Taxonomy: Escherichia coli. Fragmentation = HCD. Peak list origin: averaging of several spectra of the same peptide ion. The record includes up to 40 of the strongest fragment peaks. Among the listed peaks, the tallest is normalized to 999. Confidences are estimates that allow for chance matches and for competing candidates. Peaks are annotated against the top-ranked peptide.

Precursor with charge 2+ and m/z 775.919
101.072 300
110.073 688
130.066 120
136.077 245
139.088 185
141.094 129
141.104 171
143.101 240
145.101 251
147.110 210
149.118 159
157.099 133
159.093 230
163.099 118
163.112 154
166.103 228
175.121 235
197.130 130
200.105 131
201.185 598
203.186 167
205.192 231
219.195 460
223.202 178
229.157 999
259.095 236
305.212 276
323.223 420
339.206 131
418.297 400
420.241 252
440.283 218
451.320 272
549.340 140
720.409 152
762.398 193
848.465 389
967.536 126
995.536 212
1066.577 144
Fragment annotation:
imm. Q: 101.07
y2: 229.16
intact tag: 305.21
y3-H2O: 339.21
b1: 418.30
b2: 549.34
b5: 720.41
b7: 848.47
a8: 967.54
b8: 995.54
b9: 1066.58
Best candidate: (itraq8)-LMGGGAGFAQQPL - 0.99
Chemical formula: C62[13C]7H111N18[15N]O19S | Share of listed intensity explained: 32% | Cleavages seen: 7 of 12 | Protein match: UPF0441 protein YgiB (ygiB, P0ADT2) | Location: 134-146 | Organism: Escherichia coli